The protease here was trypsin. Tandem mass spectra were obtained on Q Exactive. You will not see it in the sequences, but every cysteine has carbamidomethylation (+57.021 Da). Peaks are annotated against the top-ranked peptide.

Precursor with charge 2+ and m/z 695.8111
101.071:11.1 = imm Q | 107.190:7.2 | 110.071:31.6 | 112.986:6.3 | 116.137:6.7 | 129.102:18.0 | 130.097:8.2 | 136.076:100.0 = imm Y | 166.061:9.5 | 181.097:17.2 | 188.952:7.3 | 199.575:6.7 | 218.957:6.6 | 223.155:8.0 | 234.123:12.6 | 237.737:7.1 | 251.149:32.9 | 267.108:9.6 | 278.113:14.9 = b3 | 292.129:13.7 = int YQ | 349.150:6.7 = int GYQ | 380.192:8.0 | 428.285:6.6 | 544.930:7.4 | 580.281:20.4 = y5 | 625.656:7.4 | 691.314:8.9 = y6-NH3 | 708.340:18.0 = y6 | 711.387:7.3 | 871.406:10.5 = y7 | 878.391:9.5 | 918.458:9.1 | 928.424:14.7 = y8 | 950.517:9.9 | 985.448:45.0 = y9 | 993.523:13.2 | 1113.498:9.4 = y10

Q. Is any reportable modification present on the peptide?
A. Nope.

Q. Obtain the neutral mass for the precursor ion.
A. 1389.608 Da, calculated as (m/z − 1.00728) × 2.

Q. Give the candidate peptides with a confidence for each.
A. GGYQGGYQGGYQR (confidence 99%)

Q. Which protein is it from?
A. Eukaryotic translation initiation factor 3 subunit C (EIF3C, A0A671YKL5), residues 918 to 930.

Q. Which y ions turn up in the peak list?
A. y5, y6, y7, y8, y9 and y10.

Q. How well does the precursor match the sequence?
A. A theoretical m/z of 695.8104 puts the error at +1.1 ppm.